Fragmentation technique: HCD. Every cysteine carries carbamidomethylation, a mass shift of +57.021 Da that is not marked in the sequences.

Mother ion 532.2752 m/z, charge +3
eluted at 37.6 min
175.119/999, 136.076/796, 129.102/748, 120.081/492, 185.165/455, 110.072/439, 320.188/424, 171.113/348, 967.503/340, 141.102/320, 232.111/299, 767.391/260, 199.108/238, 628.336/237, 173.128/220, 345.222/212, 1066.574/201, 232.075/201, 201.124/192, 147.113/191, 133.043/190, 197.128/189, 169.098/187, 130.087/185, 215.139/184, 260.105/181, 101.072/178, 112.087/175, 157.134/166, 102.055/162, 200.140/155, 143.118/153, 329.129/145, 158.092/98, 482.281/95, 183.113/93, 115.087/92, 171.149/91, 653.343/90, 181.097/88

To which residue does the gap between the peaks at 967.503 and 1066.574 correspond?
The step is 99.071; valine (V) has residue mass 99.068 and matches it.

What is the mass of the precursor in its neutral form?
Mass (neutral) 1593.804 Da, computed as (m/z − 1.00728) × 3.

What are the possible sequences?
TPACVVSLNGNHAVR
Estimated probability: 0.99
Also possible: -

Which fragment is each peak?
y1+: 175.119
y3+: 345.222
y4+: 482.281
y6+: 653.343
y7+: 767.391
y9+: 967.503
y10+: 1066.574
b2+: 199.108
y1-NH3+: 158.092
b2-H2O+: 181.097
a2+: 171.113
internal PAC: 329.129
imm. H: 110.072
imm. R-NH3: 112.087
imm. C(cam): 133.043

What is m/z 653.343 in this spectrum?
Ion: y6+. m/z: 653.343. Corresponds to the last 6 residues (GNHAVR), charge 1+.

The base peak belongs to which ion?
Identity of m/z 175.119: y1+ - the last residue (R), charge 1+.

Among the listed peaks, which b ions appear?
b2.